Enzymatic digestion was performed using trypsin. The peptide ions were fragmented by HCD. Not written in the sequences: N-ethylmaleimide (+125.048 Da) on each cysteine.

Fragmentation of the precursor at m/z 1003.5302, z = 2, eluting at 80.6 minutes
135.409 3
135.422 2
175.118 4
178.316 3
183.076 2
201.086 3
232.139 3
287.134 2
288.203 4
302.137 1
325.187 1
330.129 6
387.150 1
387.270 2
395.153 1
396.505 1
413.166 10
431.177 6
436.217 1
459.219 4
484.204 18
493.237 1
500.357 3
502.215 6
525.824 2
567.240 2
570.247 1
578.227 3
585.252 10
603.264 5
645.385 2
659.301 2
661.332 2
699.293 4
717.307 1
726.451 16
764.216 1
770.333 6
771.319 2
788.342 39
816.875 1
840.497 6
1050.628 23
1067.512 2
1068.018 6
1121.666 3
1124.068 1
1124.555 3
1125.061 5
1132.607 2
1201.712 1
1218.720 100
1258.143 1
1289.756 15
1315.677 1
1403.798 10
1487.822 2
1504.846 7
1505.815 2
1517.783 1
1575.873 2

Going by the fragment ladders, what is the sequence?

Precursor m/z 1003.5302 at 2+ works out to 2005.046 Da neutral mass.

y ladder, starting at 19.018 for water plus a proton, read from the C-terminus:
y1 175.118: +156.100 = R
y2 288.203: +113.085 = L/I
y3 387.270: +99.067 = V
y4 500.357: +113.087 = L/I
y6 726.451: +226.094 = possibly E + P
y7 840.497: +114.046 = N
y9 1050.628: +210.131 = possibly L/I + P
y10 1121.666: +71.038 = A
y11 1218.720: +97.054 = P
y12 1289.756: +71.036 = A
y13 1403.798: +114.042 = N
y14 1504.846: +101.048 = T
y15 1575.873: +71.027 = A
Interval from the last y ion to the full peptide (MH+): 430.18 = an unresolved gap

b ions in order from the N-terminus, measured from a proton (1.007):
b2 201.086: +200.079 = possibly A + E
b3 330.129: +129.043 = E
b4 431.177: +101.048 = T
b5 502.215: +71.038 = A
b6 603.264: +101.049 = T
b7 717.307: +114.043 = N
b8 788.342: +71.035 = A

Reading, N- to C-terminus: [200.079]ETATNAPA[210.131]N[226.094]LVLR (unresolved stretches are given as masses). Any L could be I.

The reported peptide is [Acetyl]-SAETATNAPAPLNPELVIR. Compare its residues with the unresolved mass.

200.079 = [Acetyl]-SA (calculated 200.080)
210.131 = PL (calculated 210.137)
226.094 = PE (calculated 226.095)
Calculated mass 2005.048 Da; observed 2005.046 Da.

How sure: 0.99
Fragment ions: 1218.720 y11 | 788.342 b8 | 1050.628 y9 | 484.204 b5-H2O | 726.451 y6 | 1289.756 y12 | 1403.798 y13 | 585.252 b6-H2O | 413.166 b4-H2O | 1504.846 y14 | 502.215 b5 | 431.177 b4 | 840.497 y7 | 330.129 b3 | 770.333 b8-H2O | 603.264 b6 | 699.293 b7-H2O | 288.203 y2 | 175.118 y1 | 1121.666 y10 | 500.357 y4 | 201.086 b2 | 387.270 y3 | 771.319 b8-NH3 | 287.134 internal-ATN | 183.076 b2-H2O | 1575.873 y15 | 525.824 y9++ | 1487.822 y14-NH3 | 645.385 y12++ | 302.137 a3 | 325.187 internal-PLN | 717.307 b7